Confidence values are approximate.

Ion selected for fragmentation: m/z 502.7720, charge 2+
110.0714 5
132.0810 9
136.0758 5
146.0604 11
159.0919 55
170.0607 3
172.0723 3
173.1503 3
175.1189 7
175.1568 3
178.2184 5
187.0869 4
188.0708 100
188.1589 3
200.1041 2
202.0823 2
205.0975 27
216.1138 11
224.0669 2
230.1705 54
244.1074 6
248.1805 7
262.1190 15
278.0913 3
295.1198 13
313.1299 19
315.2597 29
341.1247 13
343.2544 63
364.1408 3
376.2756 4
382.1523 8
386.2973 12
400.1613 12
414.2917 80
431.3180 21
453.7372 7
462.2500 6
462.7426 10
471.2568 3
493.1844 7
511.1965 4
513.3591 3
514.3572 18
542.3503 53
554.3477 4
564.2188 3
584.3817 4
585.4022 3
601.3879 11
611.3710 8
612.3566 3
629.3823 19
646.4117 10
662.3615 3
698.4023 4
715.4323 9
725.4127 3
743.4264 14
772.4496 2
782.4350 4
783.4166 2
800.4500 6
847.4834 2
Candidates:
  [TMT6plex]-LAQSNGW (99%)
Modified residues: a TMT 6/10/11-plex tag on the N-terminus
Elemental formula: C42[13C]4H70N11[15N]O13
Calculated monoisotopic mass: 1003.5290 Da
Intensity explained: 59%
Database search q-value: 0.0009
Precursor neutral mass: 1003.529 Da
Order not fixed by the main ion series: none
What each peak is:
* 159.0919 = immonium W
* 172.0723 = int. NG
* 187.0869 = y1-H2O
* 200.1041 = int. AQ
* 202.0823 = int. SN
* 205.0975 = y1
* 230.1705 = tag ion
* 244.1074 = y2-H2O
* 262.1190 = y2
* 315.2597 = a1
* 343.2544 = b1
* 386.2973 = a2
* 414.2917 = b2
* 514.3572 = a3
* 542.3503 = b3
* 601.3879 = a4
* 611.3710 = b4-H2O
* 612.3566 = b4-NH3
* 629.3823 = b4
* 715.4323 = a5
* 725.4127 = b5-H2O
* 743.4264 = b5
* 772.4496 = a6
* 782.4350 = b6-H2O
* 783.4166 = b6-NH3
* 800.4500 = b6

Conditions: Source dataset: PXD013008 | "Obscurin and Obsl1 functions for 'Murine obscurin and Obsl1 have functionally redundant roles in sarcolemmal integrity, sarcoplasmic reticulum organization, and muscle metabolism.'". The analysed material came from Mus musculus. Recorded for this sample: run type: fraction series; material: soleus muscle. Peptides were produced with trypsin as the protease. MS/MS on LTQ Orbitrap Elite, fragmentation by HCD.